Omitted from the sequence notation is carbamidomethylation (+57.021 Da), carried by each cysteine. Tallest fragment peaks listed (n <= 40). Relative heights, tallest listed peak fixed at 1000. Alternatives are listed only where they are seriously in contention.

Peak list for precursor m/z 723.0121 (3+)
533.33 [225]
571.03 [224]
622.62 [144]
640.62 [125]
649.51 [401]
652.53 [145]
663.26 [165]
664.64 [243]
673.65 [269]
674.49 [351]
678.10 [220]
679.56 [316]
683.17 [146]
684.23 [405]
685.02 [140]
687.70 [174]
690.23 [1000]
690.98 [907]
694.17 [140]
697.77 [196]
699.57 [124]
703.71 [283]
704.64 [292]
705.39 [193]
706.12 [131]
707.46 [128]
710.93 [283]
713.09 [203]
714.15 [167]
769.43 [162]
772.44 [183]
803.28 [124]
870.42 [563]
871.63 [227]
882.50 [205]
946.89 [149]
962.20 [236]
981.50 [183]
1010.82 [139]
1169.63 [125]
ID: VKLEQQVDDLEGS(+79.97)LEQEK - high, 90%
PTMs: phosphorylation on S13; Elemental formula: C88H148N23O38P; Calculated monoisotopic mass: 2166.0093 Da; Error: +2.4 ppm; Backbone bonds with an ion: 6 of 17; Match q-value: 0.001; Order not shown by the fragments: V1-E11, S13-L14
Peak labels:
533.33 [225] y4
571.03 [224] none
622.62 [144] none
640.62 [125] none
649.51 [401] b11²⁺
652.53 [145] none
663.26 [165] none
664.64 [243] none
673.65 [269] none
674.49 [351] none
678.10 [220] b12²⁺
679.56 [316] none
683.17 [146] none
684.23 [405] none
685.02 [140] none
687.70 [174] none
690.23 [1000] none
690.98 [907] none
694.17 [140] none
697.77 [196] none
699.57 [124] none
703.71 [283] none
704.64 [292] none
705.39 [193] none
706.12 [131] none
707.46 [128] none
710.93 [283] none
713.09 [203] none
714.15 [167] none
769.43 [162] none
772.44 [183] y7-H3PO4
803.28 [124] none
870.42 [563] y7
871.63 [227] none
882.50 [205] b15²⁺
946.89 [149] b16²⁺
962.20 [236] none
981.50 [183] none
1010.82 [139] b17²⁺
1169.63 [125] none

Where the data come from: Sample source (organism): Mus musculus. Sample conditions: material: heart; extract: phosphopeptide enrichment (Fe-IMAC); method: LTQ Orbitrap Velos, CID ion trap MS/MS. The peptides result from digestion with trypsin. Which fragmentation method? CID. Fragment masses are of low resolution, good to about 0.5 m/z.